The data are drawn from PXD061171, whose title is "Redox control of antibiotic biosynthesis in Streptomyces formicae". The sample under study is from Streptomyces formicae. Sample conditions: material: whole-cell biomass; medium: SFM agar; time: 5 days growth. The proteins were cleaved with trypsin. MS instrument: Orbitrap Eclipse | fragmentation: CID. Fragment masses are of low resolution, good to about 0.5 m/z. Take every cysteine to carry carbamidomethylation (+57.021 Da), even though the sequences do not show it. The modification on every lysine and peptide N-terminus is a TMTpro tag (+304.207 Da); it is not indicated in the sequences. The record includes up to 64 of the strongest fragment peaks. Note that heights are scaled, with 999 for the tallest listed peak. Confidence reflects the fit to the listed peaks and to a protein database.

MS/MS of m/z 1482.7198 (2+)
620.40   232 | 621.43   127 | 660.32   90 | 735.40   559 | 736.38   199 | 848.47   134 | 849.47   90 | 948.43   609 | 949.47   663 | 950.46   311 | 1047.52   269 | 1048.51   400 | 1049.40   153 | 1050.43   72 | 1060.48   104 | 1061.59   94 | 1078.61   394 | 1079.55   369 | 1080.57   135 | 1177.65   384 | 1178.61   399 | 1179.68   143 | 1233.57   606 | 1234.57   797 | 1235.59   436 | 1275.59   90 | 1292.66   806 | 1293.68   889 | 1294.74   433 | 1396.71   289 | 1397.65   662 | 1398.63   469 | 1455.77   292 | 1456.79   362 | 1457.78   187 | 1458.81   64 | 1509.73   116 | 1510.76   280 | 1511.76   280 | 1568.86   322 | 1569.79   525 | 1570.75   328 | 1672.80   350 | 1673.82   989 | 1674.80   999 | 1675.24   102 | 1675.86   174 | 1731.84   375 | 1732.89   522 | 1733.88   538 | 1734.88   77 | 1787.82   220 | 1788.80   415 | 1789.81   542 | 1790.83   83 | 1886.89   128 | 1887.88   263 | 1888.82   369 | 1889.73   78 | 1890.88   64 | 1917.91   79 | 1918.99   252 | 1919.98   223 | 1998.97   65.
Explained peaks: y6 (660.32); y9 (948.43); y10 (1047.52); y11 (1233.57); y12 (1396.71); y13 (1509.73); y14 (1672.80); y15 (1787.82); y16 (1886.89); b3 (620.40); b4 (735.40); b5 (848.47); b6 (949.47); b7 (1078.61); b8 (1177.65); b9 (1292.66); b10 (1455.77); b11 (1568.86); b12 (1731.84); b13 (1917.91); b7-H2O (1060.48); b9-NH3 (1275.59); b4+i (736.38); b5+i (849.47); b6+i (950.46)
Likeliest peptide: TVDDLTEVDYLYWVGCAGALEDR (confident, 99%)
Formula: C125[13C]7H199N29[15N]2O44S
Precursor mass error: +2.3 ppm
Explained intensity: 37%
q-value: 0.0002
From protein: Iron-sulfur-binding reductase (KY5_4231c, A0A291QC13)
Location: 469-491
Measured neutral mass: 2963.425 Da
Residues the ladder does not order: T1-D3, G15-A17, G18-R23